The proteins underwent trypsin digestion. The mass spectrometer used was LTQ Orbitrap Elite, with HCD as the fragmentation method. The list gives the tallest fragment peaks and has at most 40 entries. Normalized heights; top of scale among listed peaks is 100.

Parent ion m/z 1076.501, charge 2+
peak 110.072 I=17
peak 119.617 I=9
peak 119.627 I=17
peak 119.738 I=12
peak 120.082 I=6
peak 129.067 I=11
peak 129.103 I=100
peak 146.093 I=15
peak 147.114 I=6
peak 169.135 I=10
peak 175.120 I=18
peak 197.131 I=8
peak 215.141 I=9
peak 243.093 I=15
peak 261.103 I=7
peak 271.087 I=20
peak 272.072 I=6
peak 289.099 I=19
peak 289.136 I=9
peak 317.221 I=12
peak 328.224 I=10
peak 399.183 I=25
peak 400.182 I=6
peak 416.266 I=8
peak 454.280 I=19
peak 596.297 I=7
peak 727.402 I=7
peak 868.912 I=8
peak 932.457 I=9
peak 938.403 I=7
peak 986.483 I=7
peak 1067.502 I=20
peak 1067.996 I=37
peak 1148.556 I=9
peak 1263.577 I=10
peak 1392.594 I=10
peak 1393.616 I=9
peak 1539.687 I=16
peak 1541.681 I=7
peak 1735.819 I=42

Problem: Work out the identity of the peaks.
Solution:
147.114: y1 +K
317.221: y3 +GL
454.280: y4 +H
727.402: y6 +C[Carbamidomethyl]L
1148.556: y9 +YEE
1263.577: y10 +D
1539.687: y12 +FE
1735.819: y14 +PV
932.457: y15^2 +K
289.099: b2 +QC[Carbamidomethyl]
129.103: y1-H2O
271.087: b2-H2O
272.072: b2-NH3
399.183: b3-H2O
596.297: b5-NH3
938.403: b15-NH3^2
261.103: a2
1067.502: precursor-H2O^2
1067.996: precursor-NH3^2
169.135: int PV-CO
197.131: int PV
289.136: int C[Carbamidomethyl]K
110.072: immonium H
120.082: immonium F

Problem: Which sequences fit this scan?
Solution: QC[Carbamidomethyl]KPVFEDYEEC[Carbamidomethyl]LHGLK, 99%

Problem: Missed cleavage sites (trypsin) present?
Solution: Missed cleavages: none.

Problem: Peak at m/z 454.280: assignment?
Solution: m/z 454.280 corresponds to y4, i.e. the last 4 residues (HGLK), charge 1+.

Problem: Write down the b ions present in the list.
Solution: b2.